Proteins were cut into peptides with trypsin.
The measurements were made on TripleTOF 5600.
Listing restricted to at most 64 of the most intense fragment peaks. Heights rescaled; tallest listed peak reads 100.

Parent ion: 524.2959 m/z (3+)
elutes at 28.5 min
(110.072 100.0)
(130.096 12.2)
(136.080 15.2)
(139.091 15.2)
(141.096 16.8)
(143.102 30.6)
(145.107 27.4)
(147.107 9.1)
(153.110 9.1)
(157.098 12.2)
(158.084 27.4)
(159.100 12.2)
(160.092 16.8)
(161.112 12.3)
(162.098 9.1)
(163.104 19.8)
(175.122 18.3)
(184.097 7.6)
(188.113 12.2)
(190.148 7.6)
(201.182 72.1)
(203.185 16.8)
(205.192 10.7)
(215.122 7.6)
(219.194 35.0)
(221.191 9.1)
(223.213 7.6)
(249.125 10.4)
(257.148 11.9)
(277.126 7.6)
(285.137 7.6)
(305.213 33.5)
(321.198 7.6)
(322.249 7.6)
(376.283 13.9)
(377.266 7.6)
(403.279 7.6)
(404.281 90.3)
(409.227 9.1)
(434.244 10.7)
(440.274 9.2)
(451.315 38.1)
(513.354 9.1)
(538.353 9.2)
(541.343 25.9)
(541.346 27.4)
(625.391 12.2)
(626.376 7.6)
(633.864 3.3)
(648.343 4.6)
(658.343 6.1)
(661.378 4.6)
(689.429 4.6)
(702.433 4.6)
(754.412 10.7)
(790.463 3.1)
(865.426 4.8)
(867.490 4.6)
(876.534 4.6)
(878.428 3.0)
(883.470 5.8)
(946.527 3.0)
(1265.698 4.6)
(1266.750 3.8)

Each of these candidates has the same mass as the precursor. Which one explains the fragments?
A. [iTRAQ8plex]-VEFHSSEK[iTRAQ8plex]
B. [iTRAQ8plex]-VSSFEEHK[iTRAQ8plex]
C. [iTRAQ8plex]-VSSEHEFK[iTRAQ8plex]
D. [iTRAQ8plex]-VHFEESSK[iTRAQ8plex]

D, namely [iTRAQ8plex]-VHFEESSK[iTRAQ8plex].

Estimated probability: 99%
Interpreted peaks: {"immonium H": 110.072, "whole tag": 305.213, "a1": 376.283, "b1": 404.281, "b4(2+)": 409.227, "y1": 451.315, "a2": 513.354, "y2": 538.353, "b2": 541.343, "y3": 625.391, "y4": 754.412, "y5": 883.470}